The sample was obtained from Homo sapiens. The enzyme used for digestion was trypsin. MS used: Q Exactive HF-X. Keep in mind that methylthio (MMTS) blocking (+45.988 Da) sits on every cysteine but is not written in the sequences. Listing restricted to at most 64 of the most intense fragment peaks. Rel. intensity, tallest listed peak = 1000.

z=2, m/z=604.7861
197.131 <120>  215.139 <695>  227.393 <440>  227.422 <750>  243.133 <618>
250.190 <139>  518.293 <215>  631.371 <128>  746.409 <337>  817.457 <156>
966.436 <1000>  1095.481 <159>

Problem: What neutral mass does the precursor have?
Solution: 1207.558 Da. Working: subtract the proton mass 1.00728 from the m/z, then multiply by 2.

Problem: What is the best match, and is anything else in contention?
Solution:
* LECADLLETR (prob. 0.99)

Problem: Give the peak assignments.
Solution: y4+ (518.293) | y5+ (631.371) | y6+ (746.409) | y7+ (817.457) | y8+ (966.436) | y9+ (1095.481) | b2+ (243.133) | a2+ (215.139)